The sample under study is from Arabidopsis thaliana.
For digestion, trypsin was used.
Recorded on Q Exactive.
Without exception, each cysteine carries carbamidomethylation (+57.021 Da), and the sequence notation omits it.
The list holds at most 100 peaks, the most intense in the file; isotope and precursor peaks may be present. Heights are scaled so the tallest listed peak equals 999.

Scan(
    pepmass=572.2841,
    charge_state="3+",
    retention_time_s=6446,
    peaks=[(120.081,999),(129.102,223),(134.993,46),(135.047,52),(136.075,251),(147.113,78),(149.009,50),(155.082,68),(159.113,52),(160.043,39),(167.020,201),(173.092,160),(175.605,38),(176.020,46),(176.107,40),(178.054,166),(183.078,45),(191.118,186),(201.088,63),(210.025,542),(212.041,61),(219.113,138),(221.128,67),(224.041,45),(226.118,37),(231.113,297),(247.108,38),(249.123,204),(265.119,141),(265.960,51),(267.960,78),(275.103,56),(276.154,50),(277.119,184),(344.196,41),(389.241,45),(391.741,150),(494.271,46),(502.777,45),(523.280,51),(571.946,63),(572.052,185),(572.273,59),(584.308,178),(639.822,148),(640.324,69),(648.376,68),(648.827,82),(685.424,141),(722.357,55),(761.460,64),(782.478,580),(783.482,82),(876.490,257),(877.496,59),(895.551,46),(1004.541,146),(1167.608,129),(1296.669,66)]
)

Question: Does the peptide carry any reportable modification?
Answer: Nope.

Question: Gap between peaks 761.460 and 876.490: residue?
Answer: The gap equals 115.030 and corresponds to aspartate (D), which has a residue mass of 115.027.

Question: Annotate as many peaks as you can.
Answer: [(147.113, "y1"), (276.154, "y2"), (389.241, "y3"), (648.376, "y5"), (761.460, "y6"), (876.490, "y7"), (1004.541, "y8"), (502.777, "y8++"), (1167.608, "y9"), (584.308, "y9++"), (1296.669, "y10"), (648.827, "y10++"), (722.357, "y11++"), (201.088, "b2"), (129.102, "y1-H2O"), (494.271, "y8-NH3++"), (639.822, "y10-H2O++"), (183.078, "b2-H2O"), (173.092, "a2"), (191.118, "internal-AF-CO"), (219.113, "internal-AF"), (249.123, "internal-FE-CO"), (277.119, "internal-FE"), (120.081, "immonium F"), (136.075, "immonium Y"), (640.324, "y10-H2O++ 13C"), (877.496, "y7 13C")]

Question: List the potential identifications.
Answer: EAAFEYQDLMKLEK
Estimated probability: 99%

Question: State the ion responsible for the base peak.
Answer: The ion immonium F accounts for m/z 120.081: the immonium ion of phenylalanine.